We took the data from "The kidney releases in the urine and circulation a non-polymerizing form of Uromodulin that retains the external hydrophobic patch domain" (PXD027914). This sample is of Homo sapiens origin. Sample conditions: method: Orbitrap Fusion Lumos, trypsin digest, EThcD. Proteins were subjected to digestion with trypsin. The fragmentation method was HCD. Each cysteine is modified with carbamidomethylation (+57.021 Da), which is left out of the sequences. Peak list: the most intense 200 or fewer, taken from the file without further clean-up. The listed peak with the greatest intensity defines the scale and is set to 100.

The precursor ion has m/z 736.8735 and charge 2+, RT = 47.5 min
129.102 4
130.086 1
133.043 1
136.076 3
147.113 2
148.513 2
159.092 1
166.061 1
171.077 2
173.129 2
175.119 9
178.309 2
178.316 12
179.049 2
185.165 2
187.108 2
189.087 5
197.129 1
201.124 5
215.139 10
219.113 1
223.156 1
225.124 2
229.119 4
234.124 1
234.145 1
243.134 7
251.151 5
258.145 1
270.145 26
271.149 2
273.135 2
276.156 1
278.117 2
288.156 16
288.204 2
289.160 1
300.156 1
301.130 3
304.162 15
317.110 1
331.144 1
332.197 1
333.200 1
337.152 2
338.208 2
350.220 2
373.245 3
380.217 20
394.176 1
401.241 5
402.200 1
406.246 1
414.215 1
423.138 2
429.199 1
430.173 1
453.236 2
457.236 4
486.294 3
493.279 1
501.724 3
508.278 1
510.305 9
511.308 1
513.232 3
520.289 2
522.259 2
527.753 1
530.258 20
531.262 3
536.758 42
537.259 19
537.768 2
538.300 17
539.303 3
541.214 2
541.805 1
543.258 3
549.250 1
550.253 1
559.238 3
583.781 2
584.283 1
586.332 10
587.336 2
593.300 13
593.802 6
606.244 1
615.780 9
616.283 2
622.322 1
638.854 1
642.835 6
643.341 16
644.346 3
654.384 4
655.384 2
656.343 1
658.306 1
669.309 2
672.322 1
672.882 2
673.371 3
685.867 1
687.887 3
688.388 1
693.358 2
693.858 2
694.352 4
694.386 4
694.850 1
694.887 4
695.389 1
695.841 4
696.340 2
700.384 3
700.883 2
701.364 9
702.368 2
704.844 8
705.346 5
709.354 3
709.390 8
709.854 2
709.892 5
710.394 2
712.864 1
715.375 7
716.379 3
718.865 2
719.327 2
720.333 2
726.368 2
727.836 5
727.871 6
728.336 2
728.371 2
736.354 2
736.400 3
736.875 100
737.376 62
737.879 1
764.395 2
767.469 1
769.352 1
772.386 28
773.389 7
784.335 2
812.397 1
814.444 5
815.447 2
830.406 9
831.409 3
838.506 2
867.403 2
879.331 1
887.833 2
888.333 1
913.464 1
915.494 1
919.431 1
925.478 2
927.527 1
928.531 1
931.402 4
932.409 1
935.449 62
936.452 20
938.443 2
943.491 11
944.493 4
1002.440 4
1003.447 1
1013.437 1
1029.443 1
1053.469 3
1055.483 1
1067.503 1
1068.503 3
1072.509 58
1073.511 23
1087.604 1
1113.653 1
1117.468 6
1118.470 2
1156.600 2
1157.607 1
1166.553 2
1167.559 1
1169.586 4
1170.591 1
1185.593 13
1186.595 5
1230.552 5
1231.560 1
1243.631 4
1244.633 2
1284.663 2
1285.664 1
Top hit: STVIHYEIPEER [very strong, 99%]
Mass error: +1.2 ppm
Share of listed intensity explained: 69%
Backbone bonds with an ion: 10 of 11
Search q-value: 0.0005
Measured neutral mass: 1471.732 Da
Cleavage: one end was not made by the enzyme
Stretches of unproven order: P9-E10
Marked peaks: 136.076 is immonium Y, 171.077 is b2-H2O, 173.129 is internal TV-CO, 175.119 is y1, 189.087 is b2, 201.124 is internal TV, 215.139 is internal EI-CO, 223.156 is internal IH-CO, 225.124 is internal EI-H2O, 243.134 is internal EI, 251.151 is internal IH, 270.145 is b3-H2O, 271.149 is b3-H2O 13C, 273.135 is internal HY-CO, 288.156 is b3, 289.160 is b3 13C, 301.130 is internal HY, 304.162 is y2, 350.220 is internal VIH, 373.245 is a4, 401.241 is b4, 414.215 is internal IHY, 430.173 is internal HYE, 510.305 is a5, 511.308 is a5 13C, 513.232 is y4-NH3, 520.289 is b5-H2O, 527.753 is y8-H2O^2+, 530.258 is y4, 531.262 is y4 13C, 536.758 is y8^2+, 537.259 is y8^2+ 13C, 538.300 is b5, 539.303 is b5 13C, 543.258 is internal IHYE, 593.300 is y9^2+, 593.802 is y9^2+ 13C, 642.835 is y10^2+, 643.341 is y5, 644.346 is y5 13C, 673.371 is a6, 693.358 is y11^2+, 693.858 is y11^2+ 13C, 701.364 is b6, 702.368 is b6 13C, 727.871 is prec-H2O^2+, 728.371 is prec-H2O^2+ 13C, 736.875 is prec^2+, 737.376 is prec^2+ 13C, 737.879 is prec^2+ 13C2, 772.386 is y6, 773.389 is y6 13C, 812.397 is b7-H2O, 830.406 is b7, 831.409 is b7 13C, 915.494 is a8, 925.478 is b8-H2O, 935.449 is y7, 936.452 is y7 13C, 943.491 is b8, 944.493 is b8 13C, 1055.483 is y8-NH3, 1072.509 is y8, 1073.511 is y8 13C, 1169.586 is b10, 1170.591 is b10 13C, 1185.593 is y9, 1186.595 is y9 13C, 1284.663 is y10, 1285.664 is y10 13C